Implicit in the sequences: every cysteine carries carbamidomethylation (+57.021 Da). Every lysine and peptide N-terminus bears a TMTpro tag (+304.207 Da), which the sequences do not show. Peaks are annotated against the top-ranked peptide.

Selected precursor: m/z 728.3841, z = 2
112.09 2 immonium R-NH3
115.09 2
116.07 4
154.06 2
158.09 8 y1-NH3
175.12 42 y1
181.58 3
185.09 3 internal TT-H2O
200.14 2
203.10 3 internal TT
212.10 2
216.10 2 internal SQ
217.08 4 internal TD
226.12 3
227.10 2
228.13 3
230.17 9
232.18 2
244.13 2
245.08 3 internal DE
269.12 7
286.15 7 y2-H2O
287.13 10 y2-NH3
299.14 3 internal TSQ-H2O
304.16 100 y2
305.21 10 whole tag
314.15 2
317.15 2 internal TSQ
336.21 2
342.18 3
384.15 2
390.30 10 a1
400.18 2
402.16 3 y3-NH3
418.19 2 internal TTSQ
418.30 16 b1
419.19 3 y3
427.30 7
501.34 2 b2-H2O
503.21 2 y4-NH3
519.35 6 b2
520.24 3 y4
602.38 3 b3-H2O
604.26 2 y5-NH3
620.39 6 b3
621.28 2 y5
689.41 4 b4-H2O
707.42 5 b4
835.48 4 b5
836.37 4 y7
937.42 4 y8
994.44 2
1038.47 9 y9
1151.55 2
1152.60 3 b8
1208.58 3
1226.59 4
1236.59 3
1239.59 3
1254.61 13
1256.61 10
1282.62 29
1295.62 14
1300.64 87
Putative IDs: {"ITTSQTTDER": "99%"}
Mods: only the fixed ones
Precursor error: -0.1 ppm
Share of listed intensity explained: 56%
Organism: Mus musculus
Residues whose order the peaks leave open: none

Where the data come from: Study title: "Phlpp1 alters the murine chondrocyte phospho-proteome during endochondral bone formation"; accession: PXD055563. The sample was sourced from Mus musculus. Recorded for this sample: material: chondrocytes; extract: total protein (unenriched); fraction: 08. The protease used was trypsin. The spectra were recorded on Orbitrap Fusion Lumos.